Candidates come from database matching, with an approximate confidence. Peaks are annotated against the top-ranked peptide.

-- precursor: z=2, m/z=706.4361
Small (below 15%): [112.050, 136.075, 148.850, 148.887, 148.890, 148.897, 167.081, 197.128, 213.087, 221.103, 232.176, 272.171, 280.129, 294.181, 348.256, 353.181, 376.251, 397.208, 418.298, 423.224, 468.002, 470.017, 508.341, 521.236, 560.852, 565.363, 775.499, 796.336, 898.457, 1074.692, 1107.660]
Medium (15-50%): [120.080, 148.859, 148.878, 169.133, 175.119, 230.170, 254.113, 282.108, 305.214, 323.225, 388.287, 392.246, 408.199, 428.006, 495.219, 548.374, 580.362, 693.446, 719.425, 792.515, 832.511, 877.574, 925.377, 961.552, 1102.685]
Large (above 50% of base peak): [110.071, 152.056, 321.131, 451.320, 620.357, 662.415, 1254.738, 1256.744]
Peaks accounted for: {"451.320": "y1 +K[+304.2071]", "580.362": "y2 +E", "693.446": "y3 +I", "792.515": "y4 +V", "392.246": "b1 +[+304.2071]-S", "620.357": "b3 +ID", "719.425": "b4 +V", "832.511": "b5 +I", "961.552": "b6 +E", "305.214": "cleaved tag"}
Sequence: [+304.2071]-SIDVIEK[+304.2071] (80%); or [+304.2071]-SIDVLEK[+304.2071] (15%)
The sequence fits with Ile and with Leu.
Precursor neutral mass: 1410.858 Da

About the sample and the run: The sample material stems from Mus musculus. Sample details: material: chondrocytes; extract: phosphopeptide enriched (Fe-NTA); fraction: 03. The proteins underwent trypsin digestion. Instrument of acquisition: Orbitrap Fusion Lumos.